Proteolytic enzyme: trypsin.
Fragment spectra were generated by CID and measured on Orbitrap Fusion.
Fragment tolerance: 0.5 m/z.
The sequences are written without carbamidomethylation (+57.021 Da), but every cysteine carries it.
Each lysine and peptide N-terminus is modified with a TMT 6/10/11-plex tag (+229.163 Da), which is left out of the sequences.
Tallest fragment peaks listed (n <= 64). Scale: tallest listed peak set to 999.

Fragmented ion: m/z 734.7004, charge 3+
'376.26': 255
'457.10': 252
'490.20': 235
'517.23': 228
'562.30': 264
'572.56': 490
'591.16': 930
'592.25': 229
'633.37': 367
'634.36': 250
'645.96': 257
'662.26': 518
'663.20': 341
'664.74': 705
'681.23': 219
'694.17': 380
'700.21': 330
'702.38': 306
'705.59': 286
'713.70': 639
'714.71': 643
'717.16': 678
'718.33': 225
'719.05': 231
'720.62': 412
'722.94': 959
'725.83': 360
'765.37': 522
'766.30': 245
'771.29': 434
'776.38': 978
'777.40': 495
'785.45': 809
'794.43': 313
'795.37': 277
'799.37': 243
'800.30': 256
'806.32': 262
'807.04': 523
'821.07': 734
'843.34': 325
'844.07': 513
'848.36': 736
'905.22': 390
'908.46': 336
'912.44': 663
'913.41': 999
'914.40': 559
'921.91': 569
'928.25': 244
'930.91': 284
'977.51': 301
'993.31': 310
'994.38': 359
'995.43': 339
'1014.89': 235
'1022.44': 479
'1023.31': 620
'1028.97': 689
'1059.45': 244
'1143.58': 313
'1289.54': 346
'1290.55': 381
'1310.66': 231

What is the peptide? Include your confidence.
ATYEAFFTEHNATFPAR
Match confidence: 99%
Other candidates: none close

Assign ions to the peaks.
y4 (490.20); y10^2+ (572.56); y5 (591.16); y5 M+1 (592.25); y11^2+ (645.96); y6 (662.26); b10^2+ (713.70); b5 (765.37); b5 M+1 (766.30); b11^2+ (771.29); y7 (776.38); y7 M+1 (777.40); b12^2+ (806.32); b6 (912.44); y8 (913.41); y8 M+1 (914.40); b14^2+ (930.91); b16^2+ (1014.89); b7 (1059.45); y10 (1143.58); b9 (1289.54); y11 (1290.55)

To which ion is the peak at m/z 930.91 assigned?
That's b14^2+ at m/z 930.91, in other words the first 14 residues (ATYEAFFTEHNATF), charge 2+.

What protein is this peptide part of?
2-iminobutanoate/2-iminopropanoate deaminase (ridA, P0AF93), residues 89 to 105.

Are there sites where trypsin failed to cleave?
None.